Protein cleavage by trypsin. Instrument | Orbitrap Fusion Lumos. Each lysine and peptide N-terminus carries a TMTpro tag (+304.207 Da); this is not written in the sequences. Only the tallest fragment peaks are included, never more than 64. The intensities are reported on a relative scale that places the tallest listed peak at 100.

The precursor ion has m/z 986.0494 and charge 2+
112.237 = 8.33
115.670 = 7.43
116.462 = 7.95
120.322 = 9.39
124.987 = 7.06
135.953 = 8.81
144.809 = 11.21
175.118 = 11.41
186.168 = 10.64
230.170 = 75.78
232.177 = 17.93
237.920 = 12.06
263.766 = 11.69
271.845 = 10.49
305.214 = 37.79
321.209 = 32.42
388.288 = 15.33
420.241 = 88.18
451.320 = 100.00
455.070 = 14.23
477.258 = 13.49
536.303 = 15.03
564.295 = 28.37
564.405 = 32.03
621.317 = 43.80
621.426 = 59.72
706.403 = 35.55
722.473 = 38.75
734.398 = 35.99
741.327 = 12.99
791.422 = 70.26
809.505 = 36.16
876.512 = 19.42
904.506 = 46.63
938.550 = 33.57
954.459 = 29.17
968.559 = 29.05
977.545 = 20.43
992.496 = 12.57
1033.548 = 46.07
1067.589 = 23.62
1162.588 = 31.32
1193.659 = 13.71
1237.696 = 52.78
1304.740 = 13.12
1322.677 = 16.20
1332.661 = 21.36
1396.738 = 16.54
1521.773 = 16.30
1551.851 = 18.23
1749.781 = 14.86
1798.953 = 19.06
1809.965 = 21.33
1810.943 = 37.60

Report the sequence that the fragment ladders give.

Precursor: m/z 986.0494; charge: 2+; neutral mass: 1970.084 Da.

y ions in order from the C-terminus, measured from water plus a proton (19.018):
y1 451.320: +432.302 = K(+304.21)
y2 564.405: +113.085 = L/I
y3 621.426: +57.021 = G
y4 722.473: +101.047 = T
y5 809.505: +87.032 = S
y6 938.550: +129.045 = E
y7 1067.589: +129.039 = E
y9 1237.696: +170.107 = possibly A + V, or G + L/I (order not shown)
y ion 1551.851: +314.155 = possibly Q + W (order not shown)
From the last y ion to the intact peptide (MH+): 419.24 = D with the terminal +304.21

We read the b series from the N-terminus, starting from a proton (1.007):
b1 420.241: +419.234 = D with the terminal +304.21
b2 477.258: +57.017 = G
b3 564.295: +87.037 = S
b4 621.317: +57.022 = G
b5 734.398: +113.081 = L/I
b6 791.422: +57.024 = G
b7 904.506: +113.084 = L/I
b8 1033.548: +129.042 = E
b9 1162.588: +129.040 = E

So the match is DGSGLGLEESTGLK, and its mass works out to 1970.082 Da. Caveat: nothing in these steps tells L from I.

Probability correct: 99%
Labelled peaks:
tag ion: 305.214
b(1): 420.241
y(1): 451.320
b(2): 477.258
a(3): 536.303
b(3): 564.295
y(2): 564.405
b(4): 621.317
y(3): 621.426
a(5): 706.403
y(4): 722.473
b(5): 734.398
b(6): 791.422
y(5): 809.505
a(7): 876.512
b(7): 904.506
y(6): 938.550
b(8): 1033.548
y(7): 1067.589
b(9): 1162.588
y(9): 1237.696
b(11)-H2O: 1332.661
y(13): 1551.851